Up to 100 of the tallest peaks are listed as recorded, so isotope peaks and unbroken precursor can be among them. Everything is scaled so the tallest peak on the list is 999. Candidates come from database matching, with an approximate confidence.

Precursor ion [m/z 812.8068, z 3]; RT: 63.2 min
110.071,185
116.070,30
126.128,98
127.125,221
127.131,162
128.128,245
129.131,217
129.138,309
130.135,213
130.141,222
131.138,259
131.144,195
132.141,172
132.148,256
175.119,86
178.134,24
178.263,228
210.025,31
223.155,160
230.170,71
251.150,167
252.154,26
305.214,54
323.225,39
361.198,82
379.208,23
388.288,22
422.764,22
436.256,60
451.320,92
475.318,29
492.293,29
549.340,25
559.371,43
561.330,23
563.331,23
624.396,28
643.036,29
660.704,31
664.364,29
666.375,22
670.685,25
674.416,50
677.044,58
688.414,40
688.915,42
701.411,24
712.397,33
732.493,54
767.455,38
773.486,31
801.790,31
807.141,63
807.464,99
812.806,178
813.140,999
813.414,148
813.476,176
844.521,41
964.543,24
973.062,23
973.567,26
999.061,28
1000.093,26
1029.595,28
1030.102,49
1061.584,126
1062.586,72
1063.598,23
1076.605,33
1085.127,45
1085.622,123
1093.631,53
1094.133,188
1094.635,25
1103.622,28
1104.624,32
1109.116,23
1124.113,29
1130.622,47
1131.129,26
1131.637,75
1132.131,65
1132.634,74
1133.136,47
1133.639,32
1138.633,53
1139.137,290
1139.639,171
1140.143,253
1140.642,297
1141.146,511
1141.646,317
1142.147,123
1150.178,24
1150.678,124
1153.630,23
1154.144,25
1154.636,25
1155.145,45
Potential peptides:
1. HLQLAIRNDEELNK[+304.2071]LLGR - secure
PTMs: a TMTpro tag on K14
Formula: C100[13C]7H183N31[15N]2O31
Intensity explained: 46%
Order not fixed by the main ion series: I6-D9, L12-G17
Peak annotations: 175.119 is y1; 559.371 is y7^2+; 688.414 is y9^2+; 973.062 is y14^2+; 1029.595 is y15^2+; 1093.631 is y16^2+; 1150.178 is y17^2+; 251.150 is b2; 379.208 is b3; 492.293 is b4; 563.331 is b5; 1061.584 is b9; 1131.637 is b17^2+; 964.543 is y14-NH3^2+; 1085.127 is y16-NH3^2+; 361.198 is b3-H2O; 1094.133 is b16-H2O^2+; 223.155 is a2; 812.806 is prec^3+; 110.071 is imm(H); 305.214 is intact tag; 126.128 is reporter ion; 127.125 is reporter ion; 127.131 is reporter ion; 128.128 is reporter ion; 129.131 is reporter ion; 129.138 is reporter ion; 130.135 is reporter ion; 130.141 is reporter ion; 131.138 is reporter ion; 131.144 is reporter ion; 132.141 is reporter ion; 132.148 is reporter ion; 252.154 is b2 iso1; 688.915 is y9^2+ iso1; 973.567 is y14^2+ iso1; 1030.102 is y15^2+ iso1; 1062.586 is b9 iso1; 1063.598 is b9 iso2; 1094.635 is b16-H2O^2+ iso1; 1132.131 is b17^2+ iso1; 1132.634 is b17^2+ iso2; 1133.136 is b17^2+ iso3

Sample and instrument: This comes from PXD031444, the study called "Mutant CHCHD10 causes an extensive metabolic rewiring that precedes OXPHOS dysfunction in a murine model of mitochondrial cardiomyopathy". Species: Mus musculus. Cleaved with trypsin. Fragmentation was carried out by HCD, with Orbitrap Fusion Lumos as the instrument.